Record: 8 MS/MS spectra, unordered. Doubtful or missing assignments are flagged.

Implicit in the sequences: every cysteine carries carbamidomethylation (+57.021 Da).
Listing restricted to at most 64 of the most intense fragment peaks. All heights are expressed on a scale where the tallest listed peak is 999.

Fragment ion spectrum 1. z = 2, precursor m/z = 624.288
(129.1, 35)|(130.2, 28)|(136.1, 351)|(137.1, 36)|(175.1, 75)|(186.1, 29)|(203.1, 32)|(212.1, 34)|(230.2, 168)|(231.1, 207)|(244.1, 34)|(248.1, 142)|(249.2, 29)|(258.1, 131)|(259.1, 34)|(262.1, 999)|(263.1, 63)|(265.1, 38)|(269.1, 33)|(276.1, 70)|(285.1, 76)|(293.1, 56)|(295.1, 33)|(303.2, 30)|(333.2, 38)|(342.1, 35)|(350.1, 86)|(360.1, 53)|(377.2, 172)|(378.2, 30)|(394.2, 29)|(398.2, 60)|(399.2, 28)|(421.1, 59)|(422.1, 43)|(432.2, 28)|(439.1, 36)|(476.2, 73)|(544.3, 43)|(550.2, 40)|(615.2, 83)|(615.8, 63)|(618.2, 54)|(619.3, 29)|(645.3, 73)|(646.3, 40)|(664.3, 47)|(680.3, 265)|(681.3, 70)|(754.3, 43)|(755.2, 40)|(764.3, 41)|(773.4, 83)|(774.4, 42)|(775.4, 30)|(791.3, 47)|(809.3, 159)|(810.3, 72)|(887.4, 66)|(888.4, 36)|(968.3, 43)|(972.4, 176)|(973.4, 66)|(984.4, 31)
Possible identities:
* QFYEGFVN[+0.9840]SR	high
Theoretical neutral mass: 1246.5619 Da
Bond coverage: 7 of 9
Fragment annotation:
(129.1, 35) ?|(130.2, 28) ?|(136.1, 351) Imm-Y|(137.1, 36) ?|(175.1, 75) y1|(186.1, 29) ?|(203.1, 32) ?|(212.1, 34) ?|(230.2, 168) ?|(231.1, 207) ?|(244.1, 34) y2-H2O|(248.1, 142) a2|(249.2, 29) ?|(258.1, 131) b2-H2O|(259.1, 34) ?|(262.1, 999) y2|(263.1, 63) ?|(265.1, 38) ?|(269.1, 33) ?|(276.1, 70) b2|(285.1, 76) ?|(293.1, 56) ?|(295.1, 33) ?|(303.2, 30) ?|(333.2, 38) ?|(342.1, 35) ?|(350.1, 86) ?|(360.1, 53) y3-NH3|(377.2, 172) y3|(378.2, 30) y3 isotope|(394.2, 29) ?|(398.2, 60) ?|(399.2, 28) ?|(421.1, 59) b3-H2O|(422.1, 43) ?|(432.2, 28) ?|(439.1, 36) b3|(476.2, 73) y4|(544.3, 43) ?|(550.2, 40) b4-H2O|(615.2, 83) p-H2O^2+|(615.8, 63) ?|(618.2, 54) ?|(619.3, 29) ?|(645.3, 73) ?|(646.3, 40) ?|(664.3, 47) ?|(680.3, 265) y6|(681.3, 70) y6 isotope|(754.3, 43) b6-H2O|(755.2, 40) ?|(764.3, 41) ?|(773.4, 83) ?|(774.4, 42) ?|(775.4, 30) ?|(791.3, 47) y7-H2O|(809.3, 159) y7|(810.3, 72) y7 isotope|(887.4, 66) ?|(888.4, 36) ?|(968.3, 43) b8-H2O|(972.4, 176) y8|(973.4, 66) y8 isotope|(984.4, 31) ?

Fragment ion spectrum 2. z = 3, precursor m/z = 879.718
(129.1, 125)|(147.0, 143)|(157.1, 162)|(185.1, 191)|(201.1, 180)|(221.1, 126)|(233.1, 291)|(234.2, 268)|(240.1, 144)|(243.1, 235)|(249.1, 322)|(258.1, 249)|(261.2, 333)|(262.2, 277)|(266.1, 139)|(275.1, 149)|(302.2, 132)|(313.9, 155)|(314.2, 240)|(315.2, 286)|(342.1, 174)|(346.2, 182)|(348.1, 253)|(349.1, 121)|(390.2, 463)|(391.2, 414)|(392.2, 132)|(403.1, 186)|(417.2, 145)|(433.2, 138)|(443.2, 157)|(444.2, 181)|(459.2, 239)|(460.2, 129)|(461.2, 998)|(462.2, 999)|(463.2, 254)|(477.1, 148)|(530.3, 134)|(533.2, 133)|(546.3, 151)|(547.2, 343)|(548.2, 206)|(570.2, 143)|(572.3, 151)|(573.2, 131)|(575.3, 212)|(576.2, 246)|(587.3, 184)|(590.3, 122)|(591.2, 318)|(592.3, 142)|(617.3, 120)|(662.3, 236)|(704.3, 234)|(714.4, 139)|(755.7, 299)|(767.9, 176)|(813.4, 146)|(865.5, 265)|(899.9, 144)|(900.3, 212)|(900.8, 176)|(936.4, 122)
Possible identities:
* M[+15.9949]TVEQYAPEDNQAQEYDQLAQK + a sodium ion in place of a proton (+21.982 Da) (site open)	fairly high
Fragment annotation:
(129.1, 125) ?|(147.0, 143) y1|(157.1, 162) ?|(185.1, 191) ?|(201.1, 180) ?|(221.1, 126) a2|(233.1, 291) ?|(234.2, 268) ?|(240.1, 144) ?|(243.1, 235) ?|(249.1, 322) b2|(258.1, 249) y2-NH3|(261.2, 333) ?|(262.2, 277) ?|(266.1, 139) ?|(275.1, 149) y2|(302.2, 132) ?|(313.9, 155) ?|(314.2, 240) ?|(315.2, 286) ?|(342.1, 174) ?|(346.2, 182) y3|(348.1, 253) b3|(349.1, 121) ?|(390.2, 463) ?|(391.2, 414) ?|(392.2, 132) ?|(403.1, 186) ?|(417.2, 145) ?|(433.2, 138) ?|(443.2, 157) ?|(444.2, 181) ?|(459.2, 239) y4 or b4-H2O|(460.2, 129) ?|(461.2, 998) ?|(462.2, 999) ?|(463.2, 254) ?|(477.1, 148) b4|(530.3, 134) ?|(533.2, 133) ?|(546.3, 151) ?|(547.2, 343) ?|(548.2, 206) ?|(570.2, 143) ?|(572.3, 151) ?|(573.2, 131) ?|(575.3, 212) ?|(576.2, 246) ?|(587.3, 184) y5|(590.3, 122) ?|(591.2, 318) ?|(592.3, 142) ?|(617.3, 120) ?|(662.3, 236) ?|(704.3, 234) ?|(714.4, 139) ?|(755.7, 299) ?|(767.9, 176) ?|(813.4, 146) ?|(865.5, 265) y7|(899.9, 144) y15^2+|(900.3, 212) ?|(900.8, 176) ?|(936.4, 122) b8

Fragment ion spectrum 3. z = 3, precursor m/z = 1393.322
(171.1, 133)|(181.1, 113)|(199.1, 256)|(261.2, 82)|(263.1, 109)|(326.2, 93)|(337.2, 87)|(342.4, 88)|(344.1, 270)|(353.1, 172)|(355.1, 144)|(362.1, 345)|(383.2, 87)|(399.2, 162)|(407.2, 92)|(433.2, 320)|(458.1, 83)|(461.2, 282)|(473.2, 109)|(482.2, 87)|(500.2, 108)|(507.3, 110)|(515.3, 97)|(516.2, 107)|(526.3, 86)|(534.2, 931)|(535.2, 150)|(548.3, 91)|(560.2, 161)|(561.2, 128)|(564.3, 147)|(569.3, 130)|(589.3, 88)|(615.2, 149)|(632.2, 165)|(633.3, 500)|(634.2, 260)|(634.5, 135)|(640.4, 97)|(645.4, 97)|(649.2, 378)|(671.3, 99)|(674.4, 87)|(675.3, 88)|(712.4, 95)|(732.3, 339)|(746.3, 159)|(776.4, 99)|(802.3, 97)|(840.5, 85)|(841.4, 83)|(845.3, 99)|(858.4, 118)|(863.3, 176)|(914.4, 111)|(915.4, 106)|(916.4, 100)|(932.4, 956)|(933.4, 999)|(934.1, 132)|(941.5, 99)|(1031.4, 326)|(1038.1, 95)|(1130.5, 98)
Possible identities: no peptide assigned

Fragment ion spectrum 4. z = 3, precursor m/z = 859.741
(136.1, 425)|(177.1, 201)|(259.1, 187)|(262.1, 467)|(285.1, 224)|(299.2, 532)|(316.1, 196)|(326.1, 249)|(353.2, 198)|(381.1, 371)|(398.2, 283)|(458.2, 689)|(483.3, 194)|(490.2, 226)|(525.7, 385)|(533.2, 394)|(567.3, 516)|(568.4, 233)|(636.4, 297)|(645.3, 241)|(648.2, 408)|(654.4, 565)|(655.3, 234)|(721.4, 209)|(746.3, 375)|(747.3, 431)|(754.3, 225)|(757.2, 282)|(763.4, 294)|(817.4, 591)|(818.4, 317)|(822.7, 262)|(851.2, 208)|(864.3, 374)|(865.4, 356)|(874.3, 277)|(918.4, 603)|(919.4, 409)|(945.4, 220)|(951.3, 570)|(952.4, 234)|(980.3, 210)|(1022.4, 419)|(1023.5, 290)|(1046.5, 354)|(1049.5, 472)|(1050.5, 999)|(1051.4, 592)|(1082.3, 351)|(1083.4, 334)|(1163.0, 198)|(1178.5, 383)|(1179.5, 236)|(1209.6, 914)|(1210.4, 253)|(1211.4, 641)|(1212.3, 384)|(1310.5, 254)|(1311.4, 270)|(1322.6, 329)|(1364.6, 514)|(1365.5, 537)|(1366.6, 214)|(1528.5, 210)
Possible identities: no confident match

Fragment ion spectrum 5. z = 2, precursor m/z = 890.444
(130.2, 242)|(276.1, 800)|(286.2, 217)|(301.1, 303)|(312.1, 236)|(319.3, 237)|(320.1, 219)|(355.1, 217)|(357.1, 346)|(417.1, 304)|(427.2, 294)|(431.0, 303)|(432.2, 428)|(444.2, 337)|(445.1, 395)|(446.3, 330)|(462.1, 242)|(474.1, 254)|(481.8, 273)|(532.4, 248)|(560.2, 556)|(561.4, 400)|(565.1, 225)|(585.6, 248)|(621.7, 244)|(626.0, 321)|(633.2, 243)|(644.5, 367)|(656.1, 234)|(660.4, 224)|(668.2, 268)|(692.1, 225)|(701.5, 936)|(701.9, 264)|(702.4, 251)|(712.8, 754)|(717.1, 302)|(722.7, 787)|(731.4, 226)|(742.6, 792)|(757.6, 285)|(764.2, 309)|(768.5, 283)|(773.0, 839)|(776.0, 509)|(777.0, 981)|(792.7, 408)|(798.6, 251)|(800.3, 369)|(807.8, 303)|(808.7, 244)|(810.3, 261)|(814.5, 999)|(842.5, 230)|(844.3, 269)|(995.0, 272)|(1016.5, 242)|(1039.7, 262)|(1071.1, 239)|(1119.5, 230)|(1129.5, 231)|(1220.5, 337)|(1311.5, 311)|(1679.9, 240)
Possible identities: no peptide assigned

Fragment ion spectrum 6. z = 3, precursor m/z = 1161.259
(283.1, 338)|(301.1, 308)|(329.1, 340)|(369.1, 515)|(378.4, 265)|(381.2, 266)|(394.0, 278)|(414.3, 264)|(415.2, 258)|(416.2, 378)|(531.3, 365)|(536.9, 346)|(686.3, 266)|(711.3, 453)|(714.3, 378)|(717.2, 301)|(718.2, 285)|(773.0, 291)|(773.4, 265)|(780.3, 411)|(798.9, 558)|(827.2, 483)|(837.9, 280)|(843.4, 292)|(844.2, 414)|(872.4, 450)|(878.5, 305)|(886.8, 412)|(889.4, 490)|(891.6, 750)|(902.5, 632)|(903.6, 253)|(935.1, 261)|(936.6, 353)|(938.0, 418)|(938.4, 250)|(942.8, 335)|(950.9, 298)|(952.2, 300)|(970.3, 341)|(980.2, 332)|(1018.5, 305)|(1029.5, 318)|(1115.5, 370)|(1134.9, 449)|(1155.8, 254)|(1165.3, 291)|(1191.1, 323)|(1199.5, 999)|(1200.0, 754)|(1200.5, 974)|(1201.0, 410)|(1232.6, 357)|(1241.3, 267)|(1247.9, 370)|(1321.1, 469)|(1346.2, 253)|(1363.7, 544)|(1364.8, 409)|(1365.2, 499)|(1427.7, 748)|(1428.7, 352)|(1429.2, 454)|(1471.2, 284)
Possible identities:
* LVGGSVN[+0.9840]QSQLPASSQGSVEKPVVDDELEDLRK	very low
* LVGGSVNQ[+0.9840]SQLPASSQGSVEKPVVDDELEDLRK	very low
Fragment annotation (first sequence):
(283.1, 338) ?|(301.1, 308) ?|(329.1, 340) ?|(369.1, 515) ?|(378.4, 265) ?|(381.2, 266) ?|(394.0, 278) ?|(414.3, 264) b5|(415.2, 258) ?|(416.2, 378) y3|(531.3, 365) y4|(536.9, 346) ?|(686.3, 266) y18^3+|(711.3, 453) ?|(714.3, 378) ?|(717.2, 301) ?|(718.2, 285) ?|(773.0, 291) ?|(773.4, 265) y6|(780.3, 411) ?|(798.9, 558) ?|(827.2, 483) ?|(837.9, 280) y23^3+|(843.4, 292) b9|(844.2, 414) ?|(872.4, 450) ?|(878.5, 305) ?|(886.8, 412) ?|(889.4, 490) ?|(891.6, 750) ?|(902.5, 632) y7|(903.6, 253) y7 isotope|(935.1, 261) ?|(936.6, 353) ?|(938.0, 418) ?|(938.4, 250) ?|(942.8, 335) ?|(950.9, 298) ?|(952.2, 300) y26^3+|(970.3, 341) ?|(980.2, 332) ?|(1018.5, 305) ?|(1029.5, 318) ?|(1115.5, 370) y20^2+|(1134.9, 449) ?|(1155.8, 254) ?|(1165.3, 291) ?|(1191.1, 323) ?|(1199.5, 999) y22^2+|(1200.0, 754) ?|(1200.5, 974) ?|(1201.0, 410) ?|(1232.6, 357) ?|(1241.3, 267) ?|(1247.9, 370) ?|(1321.1, 469) ?|(1346.2, 253) b27-H2O^2+|(1363.7, 544) y25^2+|(1364.8, 409) ?|(1365.2, 499) ?|(1427.7, 748) y12|(1428.7, 352) y12 isotope|(1429.2, 454) ?|(1471.2, 284) ?

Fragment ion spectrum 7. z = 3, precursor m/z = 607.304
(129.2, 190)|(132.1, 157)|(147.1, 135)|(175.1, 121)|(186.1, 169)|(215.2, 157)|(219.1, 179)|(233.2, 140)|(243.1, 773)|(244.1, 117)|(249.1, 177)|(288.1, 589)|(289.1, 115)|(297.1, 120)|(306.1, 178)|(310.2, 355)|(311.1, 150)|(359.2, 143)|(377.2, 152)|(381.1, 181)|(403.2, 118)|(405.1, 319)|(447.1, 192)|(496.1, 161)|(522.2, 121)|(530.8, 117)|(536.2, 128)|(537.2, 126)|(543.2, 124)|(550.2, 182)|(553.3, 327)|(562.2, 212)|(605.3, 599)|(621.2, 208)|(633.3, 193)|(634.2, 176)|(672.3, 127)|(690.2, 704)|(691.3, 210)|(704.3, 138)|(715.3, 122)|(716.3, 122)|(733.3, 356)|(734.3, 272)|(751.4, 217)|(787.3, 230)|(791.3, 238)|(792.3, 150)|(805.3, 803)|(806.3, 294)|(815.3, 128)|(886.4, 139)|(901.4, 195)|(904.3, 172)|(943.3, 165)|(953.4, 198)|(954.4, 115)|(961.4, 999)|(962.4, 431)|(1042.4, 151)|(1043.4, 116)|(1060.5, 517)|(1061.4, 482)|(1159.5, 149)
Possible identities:
* GGQIGTFVVGVN[+0.9840]HQDYK	high
Theoretical neutral mass: 1818.8901 Da
Bond coverage: 12 of 16
Fragment annotation:
(129.2, 190) ?|(132.1, 157) ?|(147.1, 135) y1|(175.1, 121) ?|(186.1, 169) ?|(215.2, 157) a3|(219.1, 179) ?|(233.2, 140) ?|(243.1, 773) b3|(244.1, 117) ?|(249.1, 177) ?|(288.1, 589) ?|(289.1, 115) ?|(297.1, 120) ?|(306.1, 178) ?|(310.2, 355) y2|(311.1, 150) ?|(359.2, 143) ?|(377.2, 152) ?|(381.1, 181) ?|(403.2, 118) y6^2+|(405.1, 319) ?|(447.1, 192) ?|(496.1, 161) b6-H2O|(522.2, 121) ?|(530.8, 117) y9^2+|(536.2, 128) y4-NH3|(537.2, 126) ?|(543.2, 124) ?|(550.2, 182) ?|(553.3, 327) y4|(562.2, 212) ?|(605.3, 599) ?|(621.2, 208) ?|(633.3, 193) a7|(634.2, 176) ?|(672.3, 127) y5-H2O|(690.2, 704) y5|(691.3, 210) y5 isotope|(704.3, 138) y12^2+|(715.3, 122) ?|(716.3, 122) ?|(733.3, 356) y13^2+|(734.3, 272) ?|(751.4, 217) ?|(787.3, 230) y6-H2O|(791.3, 238) ?|(792.3, 150) ?|(805.3, 803) y6|(806.3, 294) y6 isotope|(815.3, 128) ?|(886.4, 139) y7-H2O|(901.4, 195) ?|(904.3, 172) y7|(943.3, 165) y8-H2O|(953.4, 198) ?|(954.4, 115) ?|(961.4, 999) y8|(962.4, 431) y8 isotope|(1042.4, 151) y9-H2O|(1043.4, 116) y9-H2O isotope|(1060.5, 517) y9|(1061.4, 482) ?|(1159.5, 149) y10

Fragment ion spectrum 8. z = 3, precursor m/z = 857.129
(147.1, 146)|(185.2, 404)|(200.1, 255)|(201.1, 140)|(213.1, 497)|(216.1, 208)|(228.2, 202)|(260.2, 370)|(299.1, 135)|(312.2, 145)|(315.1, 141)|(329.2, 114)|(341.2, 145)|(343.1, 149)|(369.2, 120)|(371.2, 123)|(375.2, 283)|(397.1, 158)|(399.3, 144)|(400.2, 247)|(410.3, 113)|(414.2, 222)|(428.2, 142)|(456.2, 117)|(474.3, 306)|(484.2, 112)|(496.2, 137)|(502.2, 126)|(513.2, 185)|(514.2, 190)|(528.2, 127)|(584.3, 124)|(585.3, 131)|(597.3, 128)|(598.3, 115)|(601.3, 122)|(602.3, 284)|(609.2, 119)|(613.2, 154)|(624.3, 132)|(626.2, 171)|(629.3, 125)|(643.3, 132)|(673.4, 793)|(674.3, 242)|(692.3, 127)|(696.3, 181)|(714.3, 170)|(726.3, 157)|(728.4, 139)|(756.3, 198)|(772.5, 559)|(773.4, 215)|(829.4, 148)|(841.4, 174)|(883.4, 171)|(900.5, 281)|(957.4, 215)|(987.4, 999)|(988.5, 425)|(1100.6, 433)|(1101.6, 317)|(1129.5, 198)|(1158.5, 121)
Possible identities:
* VLVSDSIDQN[+0.9840]GINILSQVAQVDIK	medium
* VLVSDSIDQNGIN[+0.9840]ILSQVAQVDIK	very low
Fragment annotation (first sequence):
(147.1, 146) y1|(185.2, 404) a2|(200.1, 255) ?|(201.1, 140) ?|(213.1, 497) b2|(216.1, 208) ?|(228.2, 202) ?|(260.2, 370) y2|(299.1, 135) ?|(312.2, 145) b3|(315.1, 141) ?|(329.2, 114) ?|(341.2, 145) ?|(343.1, 149) ?|(369.2, 120) ?|(371.2, 123) a4|(375.2, 283) y3|(397.1, 158) ?|(399.3, 144) b4|(400.2, 247) ?|(410.3, 113) ?|(414.2, 222) ?|(428.2, 142) ?|(456.2, 117) y4-H2O|(474.3, 306) y4|(484.2, 112) ?|(496.2, 137) b5-H2O|(502.2, 126) ?|(513.2, 185) ?|(514.2, 190) b5|(528.2, 127) ?|(584.3, 124) y5-H2O or b6-NH3|(585.3, 131) ?|(597.3, 128) ?|(598.3, 115) ?|(601.3, 122) b6|(602.3, 284) y5|(609.2, 119) ?|(613.2, 154) ?|(624.3, 132) ?|(626.2, 171) ?|(629.3, 125) ?|(643.3, 132) ?|(673.4, 793) y6|(674.3, 242) y6 isotope|(692.3, 127) ?|(696.3, 181) b7-H2O|(714.3, 170) b7|(726.3, 157) b14-H2O^2+|(728.4, 139) ?|(756.3, 198) ?|(772.5, 559) y7|(773.4, 215) y7 isotope|(829.4, 148) b8|(841.4, 174) ?|(883.4, 171) y8-NH3|(900.5, 281) y8|(957.4, 215) b9|(987.4, 999) y9|(988.5, 425) y9 isotope|(1100.6, 433) y10|(1101.6, 317) y10 isotope|(1129.5, 198) b11 or y21^2+|(1158.5, 121) ?

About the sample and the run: Sample source (organism): Trichodesmium erythraeum IMS101. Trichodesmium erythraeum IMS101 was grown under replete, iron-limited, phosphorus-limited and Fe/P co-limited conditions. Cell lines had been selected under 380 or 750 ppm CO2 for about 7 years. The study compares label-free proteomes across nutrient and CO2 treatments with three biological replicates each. Sample conditions: strain: IMS101. Enzyme: trypsin. Spectra were acquired on Orbitrap Fusion. The fragment scans are low resolution (about ±0.5 m/z).